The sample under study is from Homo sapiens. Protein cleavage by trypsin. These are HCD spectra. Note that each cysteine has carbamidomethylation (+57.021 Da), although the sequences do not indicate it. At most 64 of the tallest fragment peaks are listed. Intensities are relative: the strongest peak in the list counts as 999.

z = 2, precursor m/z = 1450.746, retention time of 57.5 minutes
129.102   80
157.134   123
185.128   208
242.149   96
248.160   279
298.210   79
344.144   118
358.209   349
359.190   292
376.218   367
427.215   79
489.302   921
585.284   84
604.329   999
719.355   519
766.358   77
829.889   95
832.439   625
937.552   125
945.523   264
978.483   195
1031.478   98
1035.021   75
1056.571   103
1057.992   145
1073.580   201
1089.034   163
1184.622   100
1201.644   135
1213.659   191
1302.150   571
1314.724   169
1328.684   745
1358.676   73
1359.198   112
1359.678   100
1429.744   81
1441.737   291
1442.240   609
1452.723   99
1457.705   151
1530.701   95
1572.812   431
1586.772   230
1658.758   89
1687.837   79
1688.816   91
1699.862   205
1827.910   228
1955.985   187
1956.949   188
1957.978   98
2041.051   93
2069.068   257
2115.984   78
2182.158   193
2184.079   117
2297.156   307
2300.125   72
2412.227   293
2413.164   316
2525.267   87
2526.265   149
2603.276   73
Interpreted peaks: y2 +TK = 248.160, y3 +Q = 376.218, y4 +I = 489.302, y5 +D = 604.329, y6 +D = 719.355, y7 +L = 832.439, y8 +I = 945.523, y9 +Q = 1073.580, y10 +Q = 1201.644, y11 +L = 1314.724, y13 +EE = 1572.812, y14 +D = 1687.837, y18²⁺ = 1089.034, y22 = 2603.276, y22²⁺ = 1302.150, y23²⁺ +I = 1358.676, b2 +AL = 185.128, b3 +I = 298.210, b9 = 937.552, b11 +FE = 1213.659, b12 +D = 1328.684, b13 +E = 1457.705, b14 +E = 1586.772, b15 +L = 1699.862, b16 +Q = 1827.910, b17 +Q = 1955.985, b17²⁺ = 978.483, b18 +I = 2069.068, b18²⁺ = 1035.021, b19 +L = 2182.158, b20 +D = 2297.156, b21 +D = 2412.227, b22 +I = 2525.267, y1-H2O = 129.102, y3-H2O = 358.209, y3-NH3 = 359.190, y9-NH3 = 1056.571, y10-NH3 = 1184.622, a2 = 157.134, a18 = 2041.051, p-H2O²⁺ = 1441.737, p-NH3²⁺ = 1442.240, int. LQ = 242.149, int. LDD = 344.144, int. PSLE = 427.215, b22+i = 2526.265
Top candidate: ALIPSLEGRFEDEELQQILDDIQTK
Estimated confidence: near certain
Chemical formula: C127H206N32O45
Calculated mass: 2899.4815 Da
Share of listed intensity explained: 86%
Backbone bonds with an ion: 17 of 24
From protein: DNA-directed RNA polymerase II subunit RPB4 (POLR2D, O15514)
Location: 113-137
Taxon: Homo sapiens
Precursor neutral mass: 2899.477 Da
Order not shown by the fragments: A1-L2, P4-E7, G8-R9, F10-E11, T24-K25